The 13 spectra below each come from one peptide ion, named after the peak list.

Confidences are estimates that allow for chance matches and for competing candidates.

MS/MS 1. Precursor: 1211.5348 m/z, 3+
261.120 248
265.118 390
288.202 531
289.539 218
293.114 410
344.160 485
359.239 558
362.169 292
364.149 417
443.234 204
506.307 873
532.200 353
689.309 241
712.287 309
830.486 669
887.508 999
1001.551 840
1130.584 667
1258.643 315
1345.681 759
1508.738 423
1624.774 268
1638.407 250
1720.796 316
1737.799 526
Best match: YEAANYAFSEEC[Carbamidomethyl]PYTVNDYSQENGPNIFALR - 90%
Molecular formula: C161H226N40O55S
Precursor error: -0.3 ppm
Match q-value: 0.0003
Neutral mass: 3631.583 Da
Peaks accounted for:
| m/z | ion |
|---|---|
| 261.12 | int. PY |
| 265.12 | a2 |
| 288.20 | y2 |
| 293.11 | b2 |
| 344.16 | int. PYT-H2O |
| 359.24 | y3 |
| 362.17 | int. PYT |
| 364.15 | b3 |
| 506.31 | y4 |
| 532.20 | b5-NH3 |
| 712.29 | b6 |
| 830.49 | y7 |
| 887.51 | y8 |
| 1001.55 | y9 |
| 1130.58 | y10 |
| 1258.64 | y11 |
| 1345.68 | y12 |
| 1508.74 | y13 |
| 1720.80 | y15-NH3 |
| 1737.80 | y15 |

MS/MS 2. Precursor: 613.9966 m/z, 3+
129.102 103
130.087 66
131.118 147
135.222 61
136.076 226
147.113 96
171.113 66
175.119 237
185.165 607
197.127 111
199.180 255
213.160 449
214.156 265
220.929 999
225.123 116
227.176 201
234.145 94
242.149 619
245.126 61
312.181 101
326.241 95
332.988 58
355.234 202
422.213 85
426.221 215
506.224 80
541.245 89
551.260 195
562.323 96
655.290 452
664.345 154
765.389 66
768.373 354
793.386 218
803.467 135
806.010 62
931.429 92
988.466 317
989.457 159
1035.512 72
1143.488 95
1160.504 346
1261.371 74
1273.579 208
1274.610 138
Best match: VLLQILGDGYINDNHR - 99%
Molecular formula: C81H130N24O25
Precursor error: +2.2 ppm
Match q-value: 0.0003
Neutral mass: 1838.968 Da
Peaks accounted for:
| m/z | ion |
|---|---|
| 136.08 | imm Y |
| 171.11 | int. LG |
| 175.12 | y1 |
| 185.17 | a2 |
| 199.18 | int. LL-CO |
| 213.16 | b2 |
| 214.16 | int. LQ-CO |
| 227.18 | int. LL |
| 242.15 | int. LQ |
| 312.18 | y2 |
| 326.24 | b3 |
| 355.23 | int. LLQ |
| 426.22 | y3 |
| 506.22 | int. YIND |
| 541.25 | y4 |
| 655.29 | y5 |
| 768.37 | y6 |
| 931.43 | y7 |
| 988.47 | y8 |
| 1143.49 | y10-NH3 |
| 1160.50 | y10 |
| 1273.58 | y11 |

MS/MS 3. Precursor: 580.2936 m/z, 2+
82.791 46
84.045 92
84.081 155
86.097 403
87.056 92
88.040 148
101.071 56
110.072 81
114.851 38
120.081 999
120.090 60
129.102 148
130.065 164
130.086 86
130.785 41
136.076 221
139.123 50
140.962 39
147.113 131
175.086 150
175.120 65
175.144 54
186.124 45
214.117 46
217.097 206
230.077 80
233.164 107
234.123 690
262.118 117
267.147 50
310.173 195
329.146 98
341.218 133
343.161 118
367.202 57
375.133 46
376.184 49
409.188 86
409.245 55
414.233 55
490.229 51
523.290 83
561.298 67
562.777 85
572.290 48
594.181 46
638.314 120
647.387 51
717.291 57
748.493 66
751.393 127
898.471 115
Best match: NFFIDNVYK - 99%
Molecular formula: C56H78N12O15
Precursor error: +1.5 ppm
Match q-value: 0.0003
Neutral mass: 1158.573 Da
Peaks accounted for:
| m/z | ion |
|---|---|
| 84.08 | imm K-NH3 |
| 86.10 | imm L/I |
| 87.06 | a1 |
| 88.04 | imm D |
| 120.08 | imm F |
| 129.10 | y1-H2O |
| 130.09 | y1-NH3 |
| 136.08 | imm Y |
| 147.11 | y1 |
| 186.12 | int. NV-CO |
| 214.12 | int. NV |
| 230.08 | int. DN |
| 234.12 | a2 |
| 262.12 | b2 |
| 310.17 | y2 |
| 329.15 | int. DNV |
| 343.16 | int. IDN |
| 367.20 | y6-H2O++ |
| 376.18 | int. FID |
| 409.19 | b3 |
| 409.25 | y3 |
| 490.23 | int. FIDN |
| 523.29 | y4 |
| 638.31 | y5 |
| 751.39 | y6 |
| 898.47 | y7 |

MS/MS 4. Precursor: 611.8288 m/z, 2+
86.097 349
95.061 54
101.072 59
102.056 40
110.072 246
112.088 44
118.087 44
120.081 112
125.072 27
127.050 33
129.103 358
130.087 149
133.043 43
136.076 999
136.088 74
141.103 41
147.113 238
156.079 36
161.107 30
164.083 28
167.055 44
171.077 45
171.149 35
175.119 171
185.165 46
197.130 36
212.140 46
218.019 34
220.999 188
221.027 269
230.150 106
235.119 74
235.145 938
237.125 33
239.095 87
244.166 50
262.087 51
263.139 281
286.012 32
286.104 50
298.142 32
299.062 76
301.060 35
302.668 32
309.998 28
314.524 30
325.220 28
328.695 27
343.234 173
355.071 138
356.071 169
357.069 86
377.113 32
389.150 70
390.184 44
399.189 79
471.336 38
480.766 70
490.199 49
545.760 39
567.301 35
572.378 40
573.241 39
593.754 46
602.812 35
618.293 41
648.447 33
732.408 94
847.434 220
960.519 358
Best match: YVLDC[Carbamidomethyl]TKPVK - 99%
Molecular formula: C55H91N13O16S
Precursor error: +0.2 ppm
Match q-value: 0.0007
Neutral mass: 1221.643 Da
Peaks accounted for:
| m/z | ion |
|---|---|
| 86.10 | imm L/I |
| 129.10 | y1-H2O |
| 130.09 | y1-NH3 |
| 133.04 | imm C(cam) |
| 136.08 | imm Y |
| 147.11 | y1 |
| 197.13 | int. PV |
| 212.14 | int. TK-H2O |
| 230.15 | int. TK |
| 235.15 | a2 |
| 262.09 | int. C[Carbamidomethyl]T |
| 263.14 | b2 |
| 343.23 | y3 |
| 377.11 | int. DC[Carbamidomethyl]T |
| 389.15 | int. LDC[Carbamidomethyl] |
| 390.18 | int. C[Carbamidomethyl]TK |
| 480.77 | y8++ |
| 490.20 | int. LDC[Carbamidomethyl]T |
| 572.38 | y5 |
| 732.41 | y6 |
| 847.43 | y7 |
| 960.52 | y8 |

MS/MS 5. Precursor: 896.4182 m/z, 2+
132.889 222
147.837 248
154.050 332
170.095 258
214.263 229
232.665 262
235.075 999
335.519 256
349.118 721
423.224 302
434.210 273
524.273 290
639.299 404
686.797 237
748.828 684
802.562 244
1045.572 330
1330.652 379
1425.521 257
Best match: SM[Oxidation]NIMNSFLVDTFEK - 90%
Molecular formula: C78H122N18O26S2
Precursor error: -0.0 ppm
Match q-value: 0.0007
Neutral mass: 1790.822 Da
Peaks accounted for:
| m/z | ion |
|---|---|
| 235.08 | b2 |
| 349.12 | b3 |
| 423.22 | y3 |
| 524.27 | y4 |
| 639.30 | y5 |

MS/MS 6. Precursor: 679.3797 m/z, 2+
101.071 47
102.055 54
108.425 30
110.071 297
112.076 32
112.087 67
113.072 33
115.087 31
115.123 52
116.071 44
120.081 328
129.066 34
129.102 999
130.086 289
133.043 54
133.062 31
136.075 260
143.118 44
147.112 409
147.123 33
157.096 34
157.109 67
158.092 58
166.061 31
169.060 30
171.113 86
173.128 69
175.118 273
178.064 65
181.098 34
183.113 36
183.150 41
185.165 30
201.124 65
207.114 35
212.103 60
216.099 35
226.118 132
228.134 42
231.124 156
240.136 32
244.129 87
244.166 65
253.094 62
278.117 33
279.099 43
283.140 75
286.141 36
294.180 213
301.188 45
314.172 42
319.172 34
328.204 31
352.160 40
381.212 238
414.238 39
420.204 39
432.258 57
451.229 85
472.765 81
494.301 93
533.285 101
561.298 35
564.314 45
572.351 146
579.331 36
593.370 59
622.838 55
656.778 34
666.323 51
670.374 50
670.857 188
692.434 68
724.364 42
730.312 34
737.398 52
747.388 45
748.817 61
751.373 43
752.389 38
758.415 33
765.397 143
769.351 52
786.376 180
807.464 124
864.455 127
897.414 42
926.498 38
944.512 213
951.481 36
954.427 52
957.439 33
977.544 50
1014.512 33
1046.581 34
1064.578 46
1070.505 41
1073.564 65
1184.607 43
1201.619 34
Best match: IGDKHDVVLSFK - 99%
Molecular formula: C62H100N16O18
Precursor error: +3.5 ppm
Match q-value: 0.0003
Neutral mass: 1356.745 Da
Peaks accounted for:
| m/z | ion |
|---|---|
| 110.07 | imm H |
| 120.08 | imm F |
| 129.10 | y1-H2O |
| 130.09 | y1-NH3 |
| 143.12 | a2 |
| 147.11 | y1 |
| 171.11 | b2 |
| 173.13 | int. LS-CO |
| 183.11 | int. LS-H2O |
| 201.12 | int. LS |
| 244.13 | int. DK |
| 253.09 | int. HD |
| 286.14 | b3 |
| 294.18 | y2 |
| 314.17 | int. DVV |
| 352.16 | int. HDV |
| 381.21 | y3 |
| 414.24 | b4 |
| 451.23 | int. HDVV |
| 472.77 | y8++ |
| 494.30 | y4 |
| 533.29 | b5-H2O |
| 593.37 | y5 |
| 622.84 | y11++ |
| 666.32 | b6 |
| 670.37 | prec-H2O++ |
| 670.86 | prec-NH3++ |
| 692.43 | y6 |
| 737.40 | a7 |
| 747.39 | b7-H2O |
| 765.40 | b7 |
| 807.46 | y7 |
| 864.46 | b8 |
| 926.50 | y8-H2O |
| 944.51 | y8 |
| 977.54 | b9 |
| 1046.58 | b10-H2O |
| 1064.58 | b10 |

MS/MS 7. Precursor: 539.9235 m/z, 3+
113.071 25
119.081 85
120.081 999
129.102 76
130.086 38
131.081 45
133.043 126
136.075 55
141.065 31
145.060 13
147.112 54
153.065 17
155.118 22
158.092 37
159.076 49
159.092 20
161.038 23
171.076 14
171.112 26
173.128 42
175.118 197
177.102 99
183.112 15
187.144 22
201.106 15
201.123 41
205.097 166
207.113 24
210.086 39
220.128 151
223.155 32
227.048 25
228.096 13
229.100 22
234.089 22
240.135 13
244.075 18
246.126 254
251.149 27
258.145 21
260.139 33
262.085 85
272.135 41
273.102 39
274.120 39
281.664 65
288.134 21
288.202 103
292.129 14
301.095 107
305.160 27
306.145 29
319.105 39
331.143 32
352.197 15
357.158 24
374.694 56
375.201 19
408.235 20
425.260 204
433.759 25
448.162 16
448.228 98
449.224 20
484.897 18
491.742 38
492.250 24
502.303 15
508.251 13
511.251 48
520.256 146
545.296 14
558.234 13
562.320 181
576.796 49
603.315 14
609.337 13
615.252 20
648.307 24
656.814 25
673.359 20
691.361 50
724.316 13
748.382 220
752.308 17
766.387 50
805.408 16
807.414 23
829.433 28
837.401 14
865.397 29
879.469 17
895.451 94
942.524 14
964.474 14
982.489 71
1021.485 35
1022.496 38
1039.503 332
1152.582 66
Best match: FGTC[Carbamidomethyl]IGSFGEHHLR - 99%
Molecular formula: C71H104N22O20S
Precursor error: -1.9 ppm
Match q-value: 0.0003
Neutral mass: 1616.749 Da
Peaks accounted for:
| m/z | ion |
|---|---|
| 120.08 | imm F |
| 131.08 | int. GT-CO |
| 133.04 | imm C(cam) |
| 141.07 | int. GT-H2O |
| 145.06 | int. GS |
| 158.09 | y1-NH3 |
| 159.08 | int. GT |
| 171.11 | int. IG |
| 175.12 | y1 |
| 177.10 | a2 |
| 205.10 | b2 |
| 223.16 | int. HL-CO |
| 234.09 | int. TC[Carbamidomethyl]-CO |
| 240.14 | int. IGS-H2O |
| 244.08 | int. TC[Carbamidomethyl]-H2O |
| 246.13 | int. C[Carbamidomethyl]I-CO |
| 251.15 | int. HL |
| 258.15 | int. IGS |
| 262.09 | int. TC[Carbamidomethyl] |
| 274.12 | int. C[Carbamidomethyl]I |
| 281.66 | y4++ |
| 288.13 | b3-H2O |
| 288.20 | y2 |
| 292.13 | int. GSF |
| 301.10 | int. GTC[Carbamidomethyl]-H2O |
| 306.15 | b3 |
| 319.11 | int. GTC[Carbamidomethyl] |
| 331.14 | int. C[Carbamidomethyl]IG |
| 374.69 | y6++ |
| 408.24 | y3-NH3 |
| 425.26 | y3 |
| 448.16 | b4-H2O |
| 448.23 | y7++ |
| 491.74 | y8++ |
| 511.25 | y9-H2O++ |
| 520.26 | y9++ |
| 545.30 | y4-NH3 |
| 562.32 | y4 |
| 576.80 | y10++ |
| 656.81 | y11++ |
| 691.36 | y5 |
| 748.38 | y6 |
| 895.45 | y7 |
| 964.47 | y8-H2O |
| 982.49 | y8 |
| 1021.49 | y9-H2O |
| 1022.50 | y9-H2O isotope |
| 1039.50 | y9 |
| 1152.58 | y10 |

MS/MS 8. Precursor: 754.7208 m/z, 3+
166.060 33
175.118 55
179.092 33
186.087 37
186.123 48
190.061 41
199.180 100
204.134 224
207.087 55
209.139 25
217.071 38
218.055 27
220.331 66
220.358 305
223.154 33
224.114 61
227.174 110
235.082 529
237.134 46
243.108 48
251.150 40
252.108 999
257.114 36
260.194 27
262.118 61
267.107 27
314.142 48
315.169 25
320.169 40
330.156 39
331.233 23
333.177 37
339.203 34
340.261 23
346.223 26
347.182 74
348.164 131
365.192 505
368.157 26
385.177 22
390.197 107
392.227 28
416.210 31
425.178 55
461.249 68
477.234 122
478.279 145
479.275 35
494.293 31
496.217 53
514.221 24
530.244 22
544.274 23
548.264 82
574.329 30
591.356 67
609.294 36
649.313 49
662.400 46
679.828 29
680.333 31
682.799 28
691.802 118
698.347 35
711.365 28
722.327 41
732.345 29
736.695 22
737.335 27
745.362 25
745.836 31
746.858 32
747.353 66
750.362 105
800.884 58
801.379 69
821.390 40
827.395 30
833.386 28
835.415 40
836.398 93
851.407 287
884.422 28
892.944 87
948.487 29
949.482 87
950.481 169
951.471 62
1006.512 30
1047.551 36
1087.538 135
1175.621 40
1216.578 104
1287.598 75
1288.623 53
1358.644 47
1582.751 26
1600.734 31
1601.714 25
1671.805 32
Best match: NHIILAGGQAAEHVTTTASGEGK - 99%
Molecular formula: C95H156N30O34
Precursor error: +0.2 ppm
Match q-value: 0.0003
Neutral mass: 2261.141 Da
Peaks accounted for:
| m/z | ion |
|---|---|
| 186.09 | int. GQ |
| 186.12 | y2-H2O |
| 199.18 | int. II-CO |
| 204.13 | y2 |
| 209.14 | int. HV-CO |
| 223.15 | int. HI-CO |
| 224.11 | a2 |
| 227.17 | int. II |
| 235.08 | b2-NH3 |
| 237.13 | int. HV |
| 243.11 | int. GGQ |
| 251.15 | int. HI |
| 252.11 | b2 |
| 267.11 | int. EH |
| 315.17 | y3-H2O |
| 333.18 | y3 |
| 340.26 | int. IIL |
| 347.18 | b3-H2O |
| 348.16 | b3-NH3 |
| 365.19 | b3 |
| 390.20 | y4 |
| 461.25 | b4-NH3 |
| 477.23 | y5 |
| 478.28 | b4 |
| 479.28 | b10-H2O++ |
| 544.27 | y11++ |
| 548.26 | y6 |
| 574.33 | b5-NH3 |
| 591.36 | b5 |
| 649.31 | y7 |
| 662.40 | b6 |
| 679.83 | y14++ |
| 680.33 | y14++ isotope |
| 732.35 | y8-H2O |
| 750.36 | y8 |
| 800.88 | y17++ |
| 801.38 | y17++ isotope |
| 827.40 | y18-H2O++ |
| 833.39 | y9-H2O |
| 836.40 | y18++ |
| 851.41 | y9 |
| 884.42 | y19-NH3++ |
| 892.94 | y19++ |
| 949.48 | y20++ |
| 950.48 | y10 |
| 1087.54 | y11 |
| 1175.62 | b12 |
| 1216.58 | y12 |
| 1287.60 | y13 |
| 1358.64 | y14 |
| 1582.75 | y17-H2O |
| 1600.73 | y17 |
| 1671.81 | y18 |

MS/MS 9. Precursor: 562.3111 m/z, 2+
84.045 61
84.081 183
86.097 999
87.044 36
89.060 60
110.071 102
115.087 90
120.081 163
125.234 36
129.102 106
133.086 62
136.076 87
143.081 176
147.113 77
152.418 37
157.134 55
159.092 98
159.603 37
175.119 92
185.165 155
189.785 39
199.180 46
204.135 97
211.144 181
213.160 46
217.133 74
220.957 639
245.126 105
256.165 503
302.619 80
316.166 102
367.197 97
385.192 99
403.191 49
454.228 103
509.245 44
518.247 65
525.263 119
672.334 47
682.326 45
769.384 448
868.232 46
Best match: AALVPFASYGK - 99%
Molecular formula: C54H82N12O14
Precursor error: +0.3 ppm
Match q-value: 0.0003
Neutral mass: 1122.608 Da
Peaks accounted for:
| m/z | ion |
|---|---|
| 84.08 | imm K-NH3 |
| 86.10 | imm L/I |
| 115.09 | a2 |
| 120.08 | imm F |
| 129.10 | y1-H2O |
| 136.08 | imm Y |
| 143.08 | b2 |
| 147.11 | y1 |
| 185.17 | int. LV-CO |
| 204.14 | y2 |
| 213.16 | int. LV |
| 217.13 | int. PF-CO |
| 245.13 | int. PF |
| 256.17 | b3 |
| 316.17 | int. PFA |
| 367.20 | y3 |
| 385.19 | y7++ |
| 454.23 | y4 |
| 525.26 | y5 |
| 672.33 | y6 |
| 769.38 | y7 |

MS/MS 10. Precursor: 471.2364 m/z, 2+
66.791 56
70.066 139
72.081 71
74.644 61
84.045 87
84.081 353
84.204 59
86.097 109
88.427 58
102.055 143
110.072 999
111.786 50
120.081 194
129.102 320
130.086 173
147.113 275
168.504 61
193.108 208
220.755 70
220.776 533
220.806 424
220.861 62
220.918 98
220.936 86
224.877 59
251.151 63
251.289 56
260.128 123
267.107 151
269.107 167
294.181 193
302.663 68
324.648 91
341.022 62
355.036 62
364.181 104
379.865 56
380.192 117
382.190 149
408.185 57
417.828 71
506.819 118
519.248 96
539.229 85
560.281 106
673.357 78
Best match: HMIHEFK - 95%
Molecular formula: C43H64N12O10S
Precursor error: -0.7 ppm
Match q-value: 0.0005
Neutral mass: 940.458 Da
Peaks accounted for:
| m/z | ion |
|---|---|
| 84.05 | imm E-H2O |
| 84.08 | imm K-NH3 |
| 86.10 | imm L/I |
| 102.06 | imm E |
| 110.07 | imm H |
| 120.08 | imm F |
| 129.10 | y1-H2O |
| 130.09 | y1-NH3 |
| 147.11 | y1 |
| 251.15 | int. IH |
| 260.13 | b4++ |
| 267.11 | int. HE |
| 269.11 | b2 |
| 294.18 | y2 |
| 324.65 | b5++ |
| 364.18 | b3-H2O |
| 380.19 | int. IHE |
| 382.19 | b3 |
| 519.25 | b4 |
| 560.28 | y4 |
| 673.36 | y5 |

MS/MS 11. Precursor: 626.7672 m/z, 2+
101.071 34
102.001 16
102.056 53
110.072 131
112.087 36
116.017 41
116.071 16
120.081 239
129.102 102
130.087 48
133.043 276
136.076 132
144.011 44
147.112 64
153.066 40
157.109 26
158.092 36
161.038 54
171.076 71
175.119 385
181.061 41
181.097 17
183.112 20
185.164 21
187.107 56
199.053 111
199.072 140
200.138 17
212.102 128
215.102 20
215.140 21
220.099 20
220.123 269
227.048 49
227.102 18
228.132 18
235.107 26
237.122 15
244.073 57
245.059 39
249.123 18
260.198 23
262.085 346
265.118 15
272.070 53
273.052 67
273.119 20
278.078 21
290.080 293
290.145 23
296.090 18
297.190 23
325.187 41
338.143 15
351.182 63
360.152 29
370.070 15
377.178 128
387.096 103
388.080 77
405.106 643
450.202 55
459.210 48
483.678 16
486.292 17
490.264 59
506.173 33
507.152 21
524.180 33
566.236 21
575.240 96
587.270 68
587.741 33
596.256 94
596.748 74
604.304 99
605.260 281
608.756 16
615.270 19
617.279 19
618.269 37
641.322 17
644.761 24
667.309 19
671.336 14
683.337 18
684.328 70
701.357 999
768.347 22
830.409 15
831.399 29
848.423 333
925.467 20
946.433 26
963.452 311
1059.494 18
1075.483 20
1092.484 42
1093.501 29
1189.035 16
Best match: C[Carbamidomethyl]EDFPNISDR - 99%
Molecular formula: C51H77N15O20S
Precursor error: +0.7 ppm
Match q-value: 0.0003
Neutral mass: 1251.520 Da
Peaks accounted for:
| m/z | ion |
|---|---|
| 102.06 | imm E |
| 112.09 | imm R-NH3 |
| 120.08 | imm F |
| 133.04 | a1 |
| 157.11 | y1-H2O |
| 158.09 | y1-NH3 |
| 175.12 | y1 |
| 200.14 | int. NI-CO |
| 212.10 | int. PN |
| 228.13 | int. NI |
| 262.09 | a2 |
| 272.07 | b2-H2O |
| 273.12 | y2-NH3 |
| 290.08 | b2 |
| 290.15 | y2 |
| 325.19 | int. PNI |
| 351.18 | y6++ |
| 360.15 | y3-NH3 |
| 377.18 | y3 |
| 387.10 | b3-H2O |
| 405.11 | b3 |
| 490.26 | y4 |
| 604.30 | y5 |
| 684.33 | y6-NH3 |
| 701.36 | y6 |
| 830.41 | y7-H2O |
| 831.40 | y7-NH3 |
| 848.42 | y7 |
| 946.43 | y8-NH3 |
| 963.45 | y8 |
| 1092.48 | y9 |

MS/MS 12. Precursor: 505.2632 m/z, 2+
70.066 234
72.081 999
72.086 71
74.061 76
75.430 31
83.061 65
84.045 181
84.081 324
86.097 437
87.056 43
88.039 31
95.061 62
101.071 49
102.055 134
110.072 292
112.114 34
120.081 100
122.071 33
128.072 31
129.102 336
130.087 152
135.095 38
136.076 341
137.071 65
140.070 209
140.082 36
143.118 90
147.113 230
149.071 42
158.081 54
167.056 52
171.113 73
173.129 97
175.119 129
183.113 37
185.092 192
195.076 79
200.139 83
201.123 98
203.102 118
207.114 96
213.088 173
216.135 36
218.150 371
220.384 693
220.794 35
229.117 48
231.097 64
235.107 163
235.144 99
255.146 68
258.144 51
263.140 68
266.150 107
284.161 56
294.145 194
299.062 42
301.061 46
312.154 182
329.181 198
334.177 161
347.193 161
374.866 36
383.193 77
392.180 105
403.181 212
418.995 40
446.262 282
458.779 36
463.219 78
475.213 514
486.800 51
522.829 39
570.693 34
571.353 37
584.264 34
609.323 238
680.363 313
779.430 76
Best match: ETVAYVEAK - 99%
Molecular formula: C45H72N10O16
Precursor error: -0.9 ppm
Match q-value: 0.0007
Neutral mass: 1008.512 Da
Peaks accounted for:
| m/z | ion |
|---|---|
| 72.08 | imm V |
| 74.06 | imm T |
| 84.05 | imm E-H2O |
| 84.08 | imm K-NH3 |
| 102.06 | a1 |
| 129.10 | y1-H2O |
| 130.09 | y1-NH3 |
| 136.08 | imm Y |
| 147.11 | y1 |
| 200.14 | y2-H2O |
| 201.12 | y2-NH3 |
| 203.10 | a2 |
| 213.09 | b2-H2O |
| 218.15 | y2 |
| 231.10 | b2 |
| 312.15 | b3-H2O |
| 329.18 | y3-H2O |
| 334.18 | int. VAY |
| 347.19 | y3 |
| 383.19 | b4-H2O |
| 392.18 | int. YVE |
| 446.26 | y4 |
| 463.22 | int. AYVE |
| 609.32 | y5 |
| 680.36 | y6 |
| 779.43 | y7 |

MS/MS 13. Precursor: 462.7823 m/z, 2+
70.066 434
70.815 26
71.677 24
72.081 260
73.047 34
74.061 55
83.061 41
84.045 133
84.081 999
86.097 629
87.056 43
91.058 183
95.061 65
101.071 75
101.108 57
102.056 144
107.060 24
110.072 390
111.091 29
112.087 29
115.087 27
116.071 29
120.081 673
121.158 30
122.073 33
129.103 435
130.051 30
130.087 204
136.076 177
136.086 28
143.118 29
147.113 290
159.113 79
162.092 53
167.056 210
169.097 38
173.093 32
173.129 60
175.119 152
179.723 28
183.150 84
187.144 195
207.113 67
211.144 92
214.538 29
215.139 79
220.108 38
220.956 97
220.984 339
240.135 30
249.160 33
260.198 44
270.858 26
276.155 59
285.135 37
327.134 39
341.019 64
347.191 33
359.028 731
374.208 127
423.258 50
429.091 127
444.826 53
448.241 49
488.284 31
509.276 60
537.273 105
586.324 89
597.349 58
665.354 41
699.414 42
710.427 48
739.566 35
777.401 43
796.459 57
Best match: KPIYYIK - 99%
Molecular formula: C47H73N9O10
Precursor error: +2.2 ppm
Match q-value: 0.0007
Neutral mass: 923.550 Da
Peaks accounted for:
| m/z | ion |
|---|---|
| 70.07 | imm P |
| 84.08 | imm K-NH3 |
| 86.10 | imm L/I |
| 101.11 | a1 |
| 129.10 | y1-H2O |
| 130.09 | y1-NH3 |
| 136.08 | imm Y |
| 147.11 | y1 |
| 260.20 | y2 |
| 374.21 | int. PIY |
| 423.26 | y3 |
| 537.27 | int. PIYY |
| 586.32 | y4 |
| 665.35 | b5 |
| 699.41 | y5 |
| 796.46 | y6 |

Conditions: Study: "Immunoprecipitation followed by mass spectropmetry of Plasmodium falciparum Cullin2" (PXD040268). The sample analysed here came from Plasmodium falciparum 3D7. Sample details: material: asexual blood-stage parasites (saponin-isolated); genotype: PfCullin-2-cDDHA knock-in (HA-tagged); treatment: bait PfCullin-2-HA; extract: anti-HA immunoprecipitate. Protein cleavage by trypsin. Measured on Q Exactive HF (HCD).